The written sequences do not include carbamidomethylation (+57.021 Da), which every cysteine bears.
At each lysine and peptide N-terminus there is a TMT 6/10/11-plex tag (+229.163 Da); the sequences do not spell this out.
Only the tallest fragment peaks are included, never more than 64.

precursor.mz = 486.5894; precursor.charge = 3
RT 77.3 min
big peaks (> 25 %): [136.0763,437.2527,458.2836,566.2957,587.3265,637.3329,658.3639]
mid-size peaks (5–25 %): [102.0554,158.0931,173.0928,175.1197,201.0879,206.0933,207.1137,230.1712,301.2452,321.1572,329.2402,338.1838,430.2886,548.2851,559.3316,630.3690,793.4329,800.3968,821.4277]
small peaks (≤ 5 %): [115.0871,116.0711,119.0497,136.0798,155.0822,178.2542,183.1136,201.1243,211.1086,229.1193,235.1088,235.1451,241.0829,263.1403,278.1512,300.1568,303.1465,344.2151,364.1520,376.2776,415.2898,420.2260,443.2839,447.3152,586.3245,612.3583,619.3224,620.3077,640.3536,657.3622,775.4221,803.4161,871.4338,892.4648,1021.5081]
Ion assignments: {"y1 +R": 175.1197, "y2 +Y": 338.1838, "y3 +V": 437.2527, "y4 +E": 566.2957, "y5 +A": 637.3329, "y6 +Y": 800.3968, "y7 +A": 871.4338, "b1 +V": 329.2402, "b2 +E": 458.2836, "b3 +E": 587.3265, "b4 +A": 658.3639, "b5 +Y": 821.4277, "b6 +A": 892.4648, "b7 +E": 1021.5081, "y1-17": 158.0931, "y2-17": 321.1572, "y3-17": 420.2260, "y4-18": 548.2851, "y5-18": 619.3224, "y5-17": 620.3077, "b4-18": 640.3536, "b5-18": 803.4161, "a1": 301.2452, "a2": 430.2886, "a3": 559.3316, "a4": 630.3690, "a5": 793.4329, "EA-28 internal": 173.0928, "EA internal": 201.0879, "EV-28 internal": 201.1243, "AY-28 internal": 207.1137, "EV-18 internal": 211.1086, "EV internal": 229.1193, "AY internal": 235.1088, "VY-28 internal": 235.1451, "VY internal": 263.1403, "AEV internal": 300.1568, "EAY internal": 364.1520, "Imm-E": 102.0554, "Imm-Y": 136.0763, "intact tag": 230.1712}
Rank 1: VEEAYAEVYR
Assignment confidence: 99%
Molecular formula: C63[13C]4H101N14[15N]O21 | Calculated mass: 1456.7401 Da | Mass error: +4.3 ppm | Matched intensity: 94% | Source protein: Phosphoribosylaminoimidazole-succinocarboxamide synthase (purC, B8FP01) | Organism: Desulfitobacterium hafniense | Precursor neutral mass: 1456.746 Da | Residues whose order the peaks leave open: none

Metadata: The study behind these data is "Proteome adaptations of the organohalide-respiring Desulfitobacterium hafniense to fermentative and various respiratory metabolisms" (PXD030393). The origin of the sample is Desulfitobacterium hafniense DCB-2. The sample: strain: DCB-2; material: cells; extract: OFF-Gel peptide fraction; fraction: 01. Peptides were generated by digestion with trypsin. Instrument and fragmentation method: Orbitrap Fusion Lumos, HCD.